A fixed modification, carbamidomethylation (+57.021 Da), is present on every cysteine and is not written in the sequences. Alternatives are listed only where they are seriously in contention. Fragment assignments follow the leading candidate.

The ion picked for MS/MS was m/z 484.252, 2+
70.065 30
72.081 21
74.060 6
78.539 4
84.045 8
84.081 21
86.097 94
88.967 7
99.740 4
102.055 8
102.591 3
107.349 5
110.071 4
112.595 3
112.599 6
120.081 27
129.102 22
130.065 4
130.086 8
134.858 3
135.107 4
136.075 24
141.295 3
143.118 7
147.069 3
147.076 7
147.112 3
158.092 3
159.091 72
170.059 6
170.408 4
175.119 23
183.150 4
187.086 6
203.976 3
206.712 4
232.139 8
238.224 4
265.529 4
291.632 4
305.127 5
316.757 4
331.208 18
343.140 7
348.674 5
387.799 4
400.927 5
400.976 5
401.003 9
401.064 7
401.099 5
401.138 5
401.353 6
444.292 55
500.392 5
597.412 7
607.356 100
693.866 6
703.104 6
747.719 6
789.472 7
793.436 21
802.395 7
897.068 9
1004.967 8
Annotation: y1 +R at 175.12; y2 +G at 232.14; y3 +V at 331.21; y4 +L at 444.29; y5 +Y at 607.36; y6 +W at 793.44; y1-NH3 at 158.09; b3-H2O at 343.14; a2 at 147.08; imm. V at 72.08; imm. L/I at 86.10; imm. Y at 136.08; imm. W at 159.09
Sequence: SSWYLVGR
Confidence in the match: 99%
Modified residues: none
Matched intensity: 56%
Cleavages seen: 6 of 7
Protein: Tetraspanin (A0A5K4FD80)
Residues: 183-190

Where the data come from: Origin (species): Schistosoma mansoni. Sample conditions: material: esophageal fragment of adult worm; time: adult, 45 days after mouse infection. Protease used: trypsin. Which instrument? Q Exactive HF.